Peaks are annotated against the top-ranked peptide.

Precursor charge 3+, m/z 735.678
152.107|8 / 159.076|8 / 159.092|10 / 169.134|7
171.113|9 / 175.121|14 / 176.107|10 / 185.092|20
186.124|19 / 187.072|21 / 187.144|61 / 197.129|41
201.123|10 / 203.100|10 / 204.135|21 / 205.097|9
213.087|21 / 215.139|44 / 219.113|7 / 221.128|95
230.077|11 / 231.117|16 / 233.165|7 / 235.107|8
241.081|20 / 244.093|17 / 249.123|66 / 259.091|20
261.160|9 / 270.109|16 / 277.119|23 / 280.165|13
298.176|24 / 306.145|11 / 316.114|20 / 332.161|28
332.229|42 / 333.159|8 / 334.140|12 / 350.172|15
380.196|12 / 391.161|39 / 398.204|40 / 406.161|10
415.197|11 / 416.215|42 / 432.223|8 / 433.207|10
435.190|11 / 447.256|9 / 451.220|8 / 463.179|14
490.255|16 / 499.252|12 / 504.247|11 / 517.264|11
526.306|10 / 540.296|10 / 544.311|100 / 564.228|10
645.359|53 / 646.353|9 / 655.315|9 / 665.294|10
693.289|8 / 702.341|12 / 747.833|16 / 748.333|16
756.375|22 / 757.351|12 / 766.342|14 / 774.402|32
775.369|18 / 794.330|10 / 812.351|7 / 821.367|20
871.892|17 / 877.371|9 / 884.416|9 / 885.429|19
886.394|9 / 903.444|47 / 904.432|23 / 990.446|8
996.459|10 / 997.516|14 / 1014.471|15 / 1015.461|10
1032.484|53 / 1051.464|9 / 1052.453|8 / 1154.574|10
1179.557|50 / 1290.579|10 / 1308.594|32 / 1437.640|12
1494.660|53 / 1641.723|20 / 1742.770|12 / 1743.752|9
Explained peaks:
ion	m/z
int. GE-CO	159.076
int. PD-CO	185.092
int. GK	186.124
int. GE	187.072
a2	187.144
b2-H2O	197.129
int. FG	205.097
int. PD	213.087
b2	215.139
int. TF-CO	221.128
int. EE-H2O	241.081
int. TF	249.123
int. EE	259.091
int. PDG	270.109
int. EF	277.119
b3-H2O	298.176
int. TFG	306.145
int. GEE	316.114
int. TTF-H2O	332.161
y3	332.229
int. FGE	334.140
int. TTF	350.172
int. PDGK	398.204
int. EEF	406.161
int. TFGE	435.190
y4	447.256
int. TTFT	451.220
int. FGEE	463.179
y5-H2O	526.306
y5	544.311
y6	645.359
y13++	747.833
y13++ isotope	748.333
y7	774.402
y14++	821.367
y15++	871.892
y8-H2O	885.429
y8	903.444
y9-H2O	1014.471
y9-NH3	1015.461
y9	1032.484
y10	1179.557
y11-H2O	1290.579
y11	1308.594
y12	1437.640
y13	1494.660
y14	1641.723
y15	1742.770
Match: ITTFTFGEEFEEETPDGKK (confidence 0.98)
Elemental formula: C99H145N21O36
Matched intensity: 67%

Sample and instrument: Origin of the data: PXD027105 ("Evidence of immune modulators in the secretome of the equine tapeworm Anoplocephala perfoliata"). Conditions of this sample: organism: Anoplocephala perfoliata; material: excretory-secretory products (culture supernatant of adult worms); medium: supplemented DMEM; time: 5 h in vitro maintenance. The protease used was trypsin. The mass spectrometer was Q Exactive HF.